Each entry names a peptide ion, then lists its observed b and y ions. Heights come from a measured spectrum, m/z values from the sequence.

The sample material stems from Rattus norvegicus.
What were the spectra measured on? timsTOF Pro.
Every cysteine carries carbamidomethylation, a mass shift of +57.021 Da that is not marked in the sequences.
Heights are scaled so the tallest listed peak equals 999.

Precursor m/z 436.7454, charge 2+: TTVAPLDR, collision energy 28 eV
373.208	567	b4
403.230	972	y3
500.283	797	y4
571.320	770	y5
670.388	661	y6
771.436	999	y7

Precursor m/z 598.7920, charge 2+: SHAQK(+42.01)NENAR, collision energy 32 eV
225.098	651	b2
246.156	550	y2
296.135	590	b3
360.199	172	y3
424.194	66	b4
489.242	474	y4
594.299	358	b5
603.284	999	y5
708.342	227	b6
773.390	519	y6
837.385	474	b7
901.449	262	y7
951.428	278	b8
972.486	827	y8
1022.465	257	b9

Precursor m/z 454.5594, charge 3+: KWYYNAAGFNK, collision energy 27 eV
261.156	645	y2
315.182	182	b2
465.246	836	y4
478.245	754	b3
536.283	390	y5
607.320	581	y6
641.308	554	b4
721.363	182	y7
755.351	999	b5
826.388	536	b6

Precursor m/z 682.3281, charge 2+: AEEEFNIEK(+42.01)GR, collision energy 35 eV
232.140	999	y2
330.130	83	b3
402.246	444	y3
459.172	555	b4
531.289	906	y4
606.241	389	b5
644.373	712	y5
720.284	287	b6
758.416	990	y6
833.368	324	b7
905.484	851	y7
1034.526	240	y8
1163.569	490	y9
1189.537	342	b10

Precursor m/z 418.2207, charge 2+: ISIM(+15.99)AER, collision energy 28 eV
304.162	347	y2
314.207	266	b3
522.234	393	y4
635.318	572	y5
661.323	312	b6
722.350	999	y6

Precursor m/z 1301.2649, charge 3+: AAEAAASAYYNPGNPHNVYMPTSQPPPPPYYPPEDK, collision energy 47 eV
414.198	469	b5
485.235	363	b6
585.288	538	y5
643.305	235	b8
698.843	726	y12++
748.351	553	y6
806.368	356	b9
899.911	711	b18++
905.438	999	y16++
969.431	363	b10
981.442	439	b19++
1052.490	447	y18++
1083.474	379	b11
1146.013	560	b22++
1253.558	469	b24++
1299.626	189	y11
1302.085	68	b25++
1350.611	454	b26++
1396.678	386	y12
1399.137	515	b27++
1410.160	530	y25++
1665.764	151	y29++

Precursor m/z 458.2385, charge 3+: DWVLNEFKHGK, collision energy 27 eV
302.114	954	b2
341.193	460	y3
401.182	295	b3
430.225	590	y7++
469.288	312	y4
486.767	999	y8++
536.301	687	y9++
616.357	307	y5
745.399	511	y6
859.442	596	y7
972.526	318	y8

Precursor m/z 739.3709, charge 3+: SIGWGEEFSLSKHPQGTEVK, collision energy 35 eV
444.224	815	b4
501.246	528	b5
555.799	999	y10++
655.857	666	y12++
758.404	723	y7
886.944	643	y16++
895.463	115	y8
921.444	620	b17++
979.984	735	y17++
1008.495	678	y18++
1106.515	987	b10

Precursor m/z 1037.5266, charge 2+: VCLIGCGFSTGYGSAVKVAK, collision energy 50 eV
218.150	158	y2
260.106	183	b2
317.218	285	y3
373.190	999	b3
486.274	532	b4
543.296	220	b5
703.327	160	b6
759.472	93	y8
760.348	19	b7
907.416	278	b8
922.536	125	y9
979.557	150	y10
994.448	60	b9
1080.605	152	y11
1095.496	125	b10
1152.518	116	b11
1167.637	125	y12
1314.705	110	y13
1315.581	133	b12
1371.727	56	y14
1372.602	98	b13
1530.672	60	b15
1531.757	127	y15
1588.779	42	y16
1629.740	131	b16
1701.863	85	y17

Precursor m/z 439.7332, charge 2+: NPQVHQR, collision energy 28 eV
303.178	479	y2
439.230	881	b4
440.236	361	y3
539.305	340	y4
576.289	389	b5
667.363	999	y5
764.416	201	y6